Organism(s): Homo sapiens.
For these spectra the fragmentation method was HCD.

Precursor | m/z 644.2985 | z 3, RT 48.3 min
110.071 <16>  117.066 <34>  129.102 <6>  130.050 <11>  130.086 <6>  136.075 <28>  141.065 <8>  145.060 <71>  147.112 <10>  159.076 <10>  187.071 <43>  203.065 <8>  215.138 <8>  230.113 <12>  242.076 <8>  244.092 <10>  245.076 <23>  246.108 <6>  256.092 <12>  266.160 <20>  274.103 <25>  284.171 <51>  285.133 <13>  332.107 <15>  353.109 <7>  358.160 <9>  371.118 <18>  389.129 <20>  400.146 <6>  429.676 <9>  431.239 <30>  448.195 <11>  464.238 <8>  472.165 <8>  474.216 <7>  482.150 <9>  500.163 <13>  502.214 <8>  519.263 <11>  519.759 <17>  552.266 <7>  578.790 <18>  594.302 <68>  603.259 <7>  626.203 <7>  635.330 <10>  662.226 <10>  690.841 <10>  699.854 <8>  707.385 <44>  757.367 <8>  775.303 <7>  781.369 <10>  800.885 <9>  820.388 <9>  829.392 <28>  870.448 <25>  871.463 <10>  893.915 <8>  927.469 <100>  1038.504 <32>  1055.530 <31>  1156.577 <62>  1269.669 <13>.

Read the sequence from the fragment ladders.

The neutral mass of the precursor (m/z 644.2985, 3+) is 1929.874 Da.

The y series goes from the C-terminus, and its starting value is water plus a proton (19.018):
y1 147.112: +128.094 = K
y2 284.171: +137.059 = H
y3 431.239: +147.068 = F
y4 594.302: +163.063 = Y
y5 707.385: +113.083 = L/I
y6 870.448: +163.063 = Y
y7 927.469: +57.021 = G
y8 1055.530: +128.061 = Q
y9 1156.577: +101.047 = T
y10 1269.669: +113.092 = L/I
Taking the last y ion from MH+ leaves 661.21 = a gap (residues unknown)

The b series is read from the N-terminus and starts from a proton (1.007):
b2 145.060: +144.053 = a gap consistent with G + S
b3 274.103: +129.043 = E
b(n) 662.226: +388.123 = a gap (residues unknown)
b(n) 775.303: +113.077 = L/I

Combined: (144.053 Da)E(388.123 Da)LTQGYLYFHK. These steps give only the mass of each gap. Read L as L or I.

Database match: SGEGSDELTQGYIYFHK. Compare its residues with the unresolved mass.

144.053 Da is SG, whose residues add up to 144.053.
388.123 Da is GSDE, whose residues add up to 388.123.
The whole peptide comes to 1929.874 Da, against 1929.874 measured.

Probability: 0.99
Interpreted peaks:
110.07 → imm H
117.07 → a2
129.10 → y1-H2O
130.09 → y1-NH3
136.08 → imm Y
145.06 → b2
147.11 → y1
159.08 → int GE-CO
187.07 → int GE
203.07 → int SD
215.14 → int LT
230.11 → int TQ
244.09 → int GEG
245.08 → int DE
246.11 → a3
256.09 → b3-H2O
266.16 → y2-H2O
274.10 → b3
284.17 → y2
285.13 → int FH
332.11 → int SDE
358.16 → int DEL
389.13 → int EGSD
400.15 → b5-H2O
431.24 → y3
448.20 → int YFH
464.24 → y7 2+
519.76 → y8-NH3 2+
578.79 → y9 2+
594.30 → y4
635.33 → y10 2+
662.23 → b7
699.85 → y11 2+
707.39 → y5
757.37 → y12 2+
775.30 → b8
800.89 → y13 2+
820.39 → y14-H2O 2+
829.39 → y14 2+
870.45 → y6
893.92 → y15 2+
927.47 → y7
1038.50 → y8-NH3
1055.53 → y8
1156.58 → y9
1269.67 → y10